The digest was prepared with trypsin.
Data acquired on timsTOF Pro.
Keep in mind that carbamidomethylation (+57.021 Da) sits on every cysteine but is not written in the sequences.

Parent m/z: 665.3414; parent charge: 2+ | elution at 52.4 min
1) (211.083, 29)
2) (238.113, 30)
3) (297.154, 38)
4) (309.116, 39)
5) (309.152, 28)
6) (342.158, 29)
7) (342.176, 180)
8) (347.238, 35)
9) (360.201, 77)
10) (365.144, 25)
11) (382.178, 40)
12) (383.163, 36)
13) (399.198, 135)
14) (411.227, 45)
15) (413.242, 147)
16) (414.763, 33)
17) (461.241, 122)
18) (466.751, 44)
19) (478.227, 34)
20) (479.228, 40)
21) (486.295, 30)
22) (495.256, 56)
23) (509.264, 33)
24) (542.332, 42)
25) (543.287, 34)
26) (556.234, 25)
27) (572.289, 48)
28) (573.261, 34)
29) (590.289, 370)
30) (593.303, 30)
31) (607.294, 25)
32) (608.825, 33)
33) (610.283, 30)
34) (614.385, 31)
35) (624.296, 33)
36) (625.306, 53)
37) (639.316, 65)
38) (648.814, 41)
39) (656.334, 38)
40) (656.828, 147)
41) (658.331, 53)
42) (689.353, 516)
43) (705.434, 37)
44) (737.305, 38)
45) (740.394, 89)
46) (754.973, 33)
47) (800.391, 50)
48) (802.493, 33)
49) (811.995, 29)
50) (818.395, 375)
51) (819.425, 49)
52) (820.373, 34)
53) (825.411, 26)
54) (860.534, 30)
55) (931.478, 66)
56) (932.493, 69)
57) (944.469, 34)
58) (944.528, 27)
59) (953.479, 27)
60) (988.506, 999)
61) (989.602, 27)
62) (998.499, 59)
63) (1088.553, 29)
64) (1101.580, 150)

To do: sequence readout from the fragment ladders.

The precursor m/z of 665.3414 at charge 2+ translates to a neutral mass of 1328.668 Da.

Start at 19.018 (water plus a proton) and follow the y series from the C-terminus:
y(n) 360.201: +341.183 = an unresolved gap
y(n) 461.241: +101.040 = T
y(n) 590.289: +129.048 = E
y(n) 689.353: +99.064 = V
y(n) 818.395: +129.042 = E
y(n) 931.478: +113.083 = L/I
y(n) 988.506: +57.028 = G
y(n) 1101.580: +113.074 = L/I
Final y -> MH+: 228.10 = tentatively D + L/I, or E + V, or M + P, or N + N, order unknown

In the b series, reading runs from the N-terminus and begins at a proton (1.007):
b(n) 342.176: +341.169 = an unresolved gap
b(n) 399.198: +57.022 = G
b(n) 740.394: +341.196 = an unresolved gap

Combined: [gap 228.10]LGLEVET[gap 341.183]. These steps give only the mass of each gap. L stands for leucine or isoleucine, which have the same mass.

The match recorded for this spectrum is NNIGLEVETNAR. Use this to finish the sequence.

- NN: calculated 228.086, observed 228.10
- NAR: calculated 341.181, observed 341.183
The peptide's calculated mass is 1328.668 Da.

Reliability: 99%
Peaks accounted for:
  211.083 b2-H2O
  342.176 b3
  360.201 y3
  382.178 b4-NH3
  399.198 b4
  461.241 y4
  495.256 b5-NH3
  573.261 y5-NH3
  590.289 y5
  624.296 b6-NH3
  656.334 prec-H2O^2
  656.828 prec-NH3^2
  689.353 y6
  740.394 b7
  800.391 y7-H2O
  818.395 y7
  931.478 y8
  988.506 y9
  1101.580 y10